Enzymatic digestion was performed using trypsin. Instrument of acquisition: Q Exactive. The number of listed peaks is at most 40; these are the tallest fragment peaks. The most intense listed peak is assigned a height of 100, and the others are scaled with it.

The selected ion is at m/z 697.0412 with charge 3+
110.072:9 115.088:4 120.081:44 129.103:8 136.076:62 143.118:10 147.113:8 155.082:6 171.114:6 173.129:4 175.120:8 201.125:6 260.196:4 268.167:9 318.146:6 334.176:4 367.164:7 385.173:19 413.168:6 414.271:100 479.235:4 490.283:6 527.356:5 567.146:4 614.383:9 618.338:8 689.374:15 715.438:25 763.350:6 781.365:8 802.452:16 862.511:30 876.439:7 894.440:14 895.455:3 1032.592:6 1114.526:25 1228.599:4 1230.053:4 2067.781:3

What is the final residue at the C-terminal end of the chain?
It is lysine (K).

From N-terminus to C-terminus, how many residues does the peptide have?
Its length is 20 residues.

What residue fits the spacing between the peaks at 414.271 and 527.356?
gap=113.085; residue=leucine or isoleucine (L/I); residue mass=113.084

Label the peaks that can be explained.
imm(H) = 110.072 | a_2 = 115.088 | imm(F) = 120.081 | y_1-H2O = 129.103 | imm(Y) = 136.076 | internal GL-CO = 143.118 | y_1 = 147.113 | internal PG = 155.082 | internal GL = 171.114 | internal SL-CO = 173.129 | internal SL = 201.125 | y_2 = 260.196 | internal IPG = 268.167 | internal LYG = 334.176 | y_4 = 414.271 | b_5 = 479.235 | y_5 = 527.356 | y_6 = 614.383 | y_7 = 715.438 | b_8-H2O = 763.350 | b_8 = 781.365 | y_8 = 862.511 | b_9-H2O = 876.439 | b_9 = 894.440 | y_10 = 1032.592 | b_11 = 1114.526

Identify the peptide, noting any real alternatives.
AAAQHSQSLYGLFTSIPGLK
Estimated probability: 99%

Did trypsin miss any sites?
Zero missed sites.

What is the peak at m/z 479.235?
That's b_5 at m/z 479.235, in other words the first 5 residues (AAAQH), charge 1+.

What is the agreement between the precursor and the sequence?
The calculated m/z equals 697.0407; accordingly, the error equals +0.7 ppm.

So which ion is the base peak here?
The ion observed at m/z 414.271 is y_4. It represents the last 4 residues (PGLK), charge 1+.